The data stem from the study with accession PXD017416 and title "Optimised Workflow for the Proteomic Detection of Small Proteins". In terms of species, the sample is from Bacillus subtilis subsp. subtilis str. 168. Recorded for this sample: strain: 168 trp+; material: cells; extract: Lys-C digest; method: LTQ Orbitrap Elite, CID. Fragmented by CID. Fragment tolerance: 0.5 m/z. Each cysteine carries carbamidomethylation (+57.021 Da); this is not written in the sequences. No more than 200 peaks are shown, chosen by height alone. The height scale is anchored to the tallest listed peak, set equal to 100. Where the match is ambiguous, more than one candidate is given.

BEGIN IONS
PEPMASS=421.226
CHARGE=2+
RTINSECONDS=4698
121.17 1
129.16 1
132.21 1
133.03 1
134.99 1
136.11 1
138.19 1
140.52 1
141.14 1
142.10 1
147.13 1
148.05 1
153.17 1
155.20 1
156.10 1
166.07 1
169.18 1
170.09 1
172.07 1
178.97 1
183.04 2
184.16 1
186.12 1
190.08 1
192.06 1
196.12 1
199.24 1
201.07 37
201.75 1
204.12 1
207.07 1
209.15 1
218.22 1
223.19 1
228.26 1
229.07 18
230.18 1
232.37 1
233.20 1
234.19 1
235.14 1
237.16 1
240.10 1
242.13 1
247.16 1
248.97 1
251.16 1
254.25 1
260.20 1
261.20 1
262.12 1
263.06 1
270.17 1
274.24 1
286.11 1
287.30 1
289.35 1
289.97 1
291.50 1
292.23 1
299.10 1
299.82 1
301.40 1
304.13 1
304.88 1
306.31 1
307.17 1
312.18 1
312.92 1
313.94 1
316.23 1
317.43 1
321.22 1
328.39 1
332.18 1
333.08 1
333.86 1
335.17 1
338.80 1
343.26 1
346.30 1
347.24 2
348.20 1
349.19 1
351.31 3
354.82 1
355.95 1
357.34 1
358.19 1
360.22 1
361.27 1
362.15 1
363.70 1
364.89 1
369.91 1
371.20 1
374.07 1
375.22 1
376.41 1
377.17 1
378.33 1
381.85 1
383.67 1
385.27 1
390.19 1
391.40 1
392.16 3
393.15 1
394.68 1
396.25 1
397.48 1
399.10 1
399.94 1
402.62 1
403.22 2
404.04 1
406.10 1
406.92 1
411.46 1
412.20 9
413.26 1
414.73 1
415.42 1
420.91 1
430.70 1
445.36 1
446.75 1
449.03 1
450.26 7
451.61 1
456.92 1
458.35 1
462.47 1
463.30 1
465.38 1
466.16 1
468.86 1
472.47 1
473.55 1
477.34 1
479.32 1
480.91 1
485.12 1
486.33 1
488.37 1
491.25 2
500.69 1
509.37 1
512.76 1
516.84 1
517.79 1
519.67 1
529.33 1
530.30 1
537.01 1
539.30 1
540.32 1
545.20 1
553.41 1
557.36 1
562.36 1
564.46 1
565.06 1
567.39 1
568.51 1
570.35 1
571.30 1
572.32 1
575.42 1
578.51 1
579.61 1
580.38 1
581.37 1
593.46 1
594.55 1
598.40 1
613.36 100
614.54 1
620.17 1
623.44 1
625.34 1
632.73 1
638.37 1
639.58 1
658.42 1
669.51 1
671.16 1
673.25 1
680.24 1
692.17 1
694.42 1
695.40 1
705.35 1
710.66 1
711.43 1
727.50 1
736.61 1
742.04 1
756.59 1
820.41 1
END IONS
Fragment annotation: 613.36 y5, 201.07 a2, 229.07 b2, 412.20 parent-H2O++, 450.26 y4, 351.31 y3, 392.16 b3, 393.15 b3 M+1, 614.54 y5 M+1
Ranked matches:
#1 DIYVFGK [0.95]
Molecular formula: C41H60N8O11 | Share of listed intensity explained: 76% | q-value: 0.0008 | Source protein: Iron(3+)-hydroxamate-binding protein FhuD (fhuD, P37580) | Precursor neutral mass: 840.437 Da | Order taken from the database: D1-I2, F5-K7